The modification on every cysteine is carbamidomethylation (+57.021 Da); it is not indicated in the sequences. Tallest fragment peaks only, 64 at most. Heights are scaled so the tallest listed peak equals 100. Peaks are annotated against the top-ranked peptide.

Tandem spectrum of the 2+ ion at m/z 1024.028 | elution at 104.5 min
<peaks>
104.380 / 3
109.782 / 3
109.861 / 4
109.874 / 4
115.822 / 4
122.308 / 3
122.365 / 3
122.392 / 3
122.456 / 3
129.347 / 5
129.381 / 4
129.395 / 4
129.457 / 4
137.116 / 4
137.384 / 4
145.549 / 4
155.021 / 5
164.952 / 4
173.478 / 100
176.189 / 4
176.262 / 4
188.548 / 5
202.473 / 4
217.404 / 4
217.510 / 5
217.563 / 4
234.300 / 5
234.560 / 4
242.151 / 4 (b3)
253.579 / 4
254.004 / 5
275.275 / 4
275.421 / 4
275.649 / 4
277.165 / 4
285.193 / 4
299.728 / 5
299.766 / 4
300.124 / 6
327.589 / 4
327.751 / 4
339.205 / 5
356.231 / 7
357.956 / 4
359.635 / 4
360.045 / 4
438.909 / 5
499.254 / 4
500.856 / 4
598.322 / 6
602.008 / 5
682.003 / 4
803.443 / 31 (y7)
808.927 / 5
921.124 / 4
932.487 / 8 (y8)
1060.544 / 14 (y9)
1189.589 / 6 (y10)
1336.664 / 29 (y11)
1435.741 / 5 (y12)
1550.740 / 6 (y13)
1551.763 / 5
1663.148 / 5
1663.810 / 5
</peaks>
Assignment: LAGAALDVFEQEPYTGPLR
P(correct): 99%
Modified residues: none | Theoretical neutral mass: 2046.0422 Da | Intensity explained: 24% | Cleavages seen: 8 of 18 | From protein: D-isomer specific 2-hydroxyacid dehydrogenase family protein (DVU_0339, Q72F75) | Precursor neutral mass: 2046.041 Da | Order not fixed by the main ion series: L1-G3, A4-L6, P13-R19

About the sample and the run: The sample was taken from Nitratidesulfovibrio vulgaris str. Hildenborough. Sample details: strain: Hildenborough DSM 644; material: whole cell pellet; treatment: no sulfamethoxazole; dose: 0 µM; medium: hydrogen, acetate, sulfate; time: day 31, late stationary phase; extract: tryptic digest of crude extract. For digestion, trypsin was used. Spectra from Orbitrap Fusion, fragmentation method HCD.